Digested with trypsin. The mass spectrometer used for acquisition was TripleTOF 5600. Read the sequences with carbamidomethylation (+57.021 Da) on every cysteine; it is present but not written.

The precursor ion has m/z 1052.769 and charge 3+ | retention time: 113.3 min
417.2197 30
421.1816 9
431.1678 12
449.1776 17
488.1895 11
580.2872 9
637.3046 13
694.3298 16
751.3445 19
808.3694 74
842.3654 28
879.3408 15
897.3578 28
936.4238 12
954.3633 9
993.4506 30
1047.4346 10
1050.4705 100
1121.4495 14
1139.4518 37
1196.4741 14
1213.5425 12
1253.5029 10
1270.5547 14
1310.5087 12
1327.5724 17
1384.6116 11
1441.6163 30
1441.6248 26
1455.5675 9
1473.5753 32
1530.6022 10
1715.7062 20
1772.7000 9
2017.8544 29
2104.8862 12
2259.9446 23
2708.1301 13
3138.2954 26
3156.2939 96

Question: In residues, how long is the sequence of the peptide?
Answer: It has 39 residues.

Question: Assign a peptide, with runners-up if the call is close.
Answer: GGGGGYGGGGGYGGQGGGYGGQGGGGYGGQGGGGYGGQR
Conf.: 99%

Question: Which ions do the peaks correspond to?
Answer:
m/z 1050.4705: y12
m/z 3156.2939: prec
m/z 808.3694: y9
m/z 1139.4518: b15
m/z 1473.5753: b19
m/z 993.4506: y11
m/z 417.2197: y4
m/z 1441.6163: y17
m/z 2017.8544: y24
m/z 897.3578: b12
m/z 842.3654: y20^2+
m/z 2259.9446: y27
m/z 1715.7062: b22
m/z 751.3445: y8
m/z 449.1776: b6
m/z 1327.5724: y15
m/z 694.3298: y7
m/z 879.3408: b12-H2O
m/z 1121.4495: b15-H2O
m/z 1196.4741: b16
m/z 1270.5547: y14
m/z 637.3046: y6
m/z 2708.1301: y33
m/z 936.4238: y10
m/z 1213.5425: y13
m/z 1310.5087: b18
m/z 431.1678: b6-H2O
m/z 488.1895: b7-H2O
m/z 1384.6116: y16
m/z 1253.5029: b17
m/z 1530.6022: b20
m/z 954.3633: b13
m/z 421.1816: a6
m/z 580.2872: y5
m/z 1772.7000: b23
m/z 1455.5675: b19-H2O